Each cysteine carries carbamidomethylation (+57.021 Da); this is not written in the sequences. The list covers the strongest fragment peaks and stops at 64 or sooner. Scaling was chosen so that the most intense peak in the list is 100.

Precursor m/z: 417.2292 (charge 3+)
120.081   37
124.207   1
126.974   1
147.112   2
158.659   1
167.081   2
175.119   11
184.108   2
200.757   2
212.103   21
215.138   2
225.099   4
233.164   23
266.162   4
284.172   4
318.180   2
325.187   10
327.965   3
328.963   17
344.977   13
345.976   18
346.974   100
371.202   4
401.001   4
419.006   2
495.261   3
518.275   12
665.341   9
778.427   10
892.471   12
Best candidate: LFPNLFFSHK
Probability: 0.60
Other contenders: IFPNLFFSHK - 0.35
Peak labels for the first candidate:
* 120.081 = Imm-F
* 233.164 = a2
* 892.471 = y7
* 518.275 = y4
* 325.187 = internal PNL
* 778.427 = y6
* 665.341 = y5
* 266.162 = y2-H2O
* 371.202 = y3
* 284.172 = y2
* 495.261 = y8++
* 147.112 = y1

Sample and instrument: Species in the dataset: Spodoptera frugiperda and Trichoplusia ni. Recorded for this sample: strain: High Five; material: cells; extract: tryptic peptides, high pH reversed-phase prefractionated; method: MaxQuant Andromeda peak list, HCD FTMS. Enzyme: trypsin. Multiply charged fragments may be listed at their singly charged m/z, since the data were charge-deconvoluted.